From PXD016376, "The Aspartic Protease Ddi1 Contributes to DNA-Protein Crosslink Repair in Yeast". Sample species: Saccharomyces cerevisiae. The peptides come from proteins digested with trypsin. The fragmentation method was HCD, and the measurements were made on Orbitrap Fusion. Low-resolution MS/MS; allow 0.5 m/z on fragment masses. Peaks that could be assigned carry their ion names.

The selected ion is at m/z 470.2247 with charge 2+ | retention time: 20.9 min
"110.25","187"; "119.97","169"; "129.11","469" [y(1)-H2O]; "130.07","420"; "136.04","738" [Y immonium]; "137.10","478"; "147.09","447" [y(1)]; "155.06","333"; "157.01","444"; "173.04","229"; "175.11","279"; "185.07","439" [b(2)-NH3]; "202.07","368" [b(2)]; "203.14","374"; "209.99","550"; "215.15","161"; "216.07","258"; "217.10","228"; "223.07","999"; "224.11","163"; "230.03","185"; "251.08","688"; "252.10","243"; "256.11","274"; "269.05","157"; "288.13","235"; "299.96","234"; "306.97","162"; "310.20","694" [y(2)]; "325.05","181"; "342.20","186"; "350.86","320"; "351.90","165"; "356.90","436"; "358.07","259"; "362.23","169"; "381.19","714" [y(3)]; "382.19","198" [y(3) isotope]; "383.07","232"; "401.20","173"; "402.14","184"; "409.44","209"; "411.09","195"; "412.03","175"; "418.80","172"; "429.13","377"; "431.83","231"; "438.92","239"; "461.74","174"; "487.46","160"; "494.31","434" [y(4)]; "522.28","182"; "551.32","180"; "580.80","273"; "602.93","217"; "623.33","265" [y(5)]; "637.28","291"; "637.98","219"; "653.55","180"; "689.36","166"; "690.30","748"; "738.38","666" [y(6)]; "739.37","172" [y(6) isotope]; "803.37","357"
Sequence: SNDEIAYK (99%)
PTMs: none
Elemental formula: C40H62N10O16
Theoretical neutral mass: 938.4345 Da
Error: +0.3 ppm
Matched intensity: 28%
Bond coverage: 6 of 7
Measured neutral mass: 938.435 Da